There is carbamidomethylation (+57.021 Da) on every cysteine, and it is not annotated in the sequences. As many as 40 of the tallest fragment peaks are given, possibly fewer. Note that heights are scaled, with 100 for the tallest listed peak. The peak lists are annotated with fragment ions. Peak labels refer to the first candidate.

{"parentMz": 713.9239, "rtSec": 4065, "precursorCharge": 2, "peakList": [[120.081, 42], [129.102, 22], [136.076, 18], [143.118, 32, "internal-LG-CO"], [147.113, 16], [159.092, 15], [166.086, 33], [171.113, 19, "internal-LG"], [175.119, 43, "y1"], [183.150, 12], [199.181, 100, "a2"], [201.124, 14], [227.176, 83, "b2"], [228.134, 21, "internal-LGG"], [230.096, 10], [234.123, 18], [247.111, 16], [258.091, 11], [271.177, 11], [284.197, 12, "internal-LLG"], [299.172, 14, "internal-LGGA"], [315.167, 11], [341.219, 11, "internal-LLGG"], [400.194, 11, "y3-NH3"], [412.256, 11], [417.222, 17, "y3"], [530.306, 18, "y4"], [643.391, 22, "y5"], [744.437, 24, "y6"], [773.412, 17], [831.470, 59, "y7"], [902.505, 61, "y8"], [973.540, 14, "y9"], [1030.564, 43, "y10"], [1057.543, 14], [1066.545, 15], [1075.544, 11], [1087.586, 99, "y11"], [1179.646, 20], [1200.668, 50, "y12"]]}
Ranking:
- LLLGGAASTLLQNR [very strong]
Mods: none
Chemical formula: C62H111N19O19
Calculated monoisotopic mass: 1425.8304 Da
Bonds covered: 11 of 13
Measured neutral mass: 1425.833 Da
Residues whose order the peaks leave open: Q12-N13

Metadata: Species sampled: Homo sapiens. Recorded for this sample: clinical group: histologically normal; time: fetal; material: placenta; extract: basic reversed-phase peptide fractionation; method: basic reversed-phase fractionation, LTQ Orbitrap Elite; fraction: 01. Peptide fragmentation: HCD.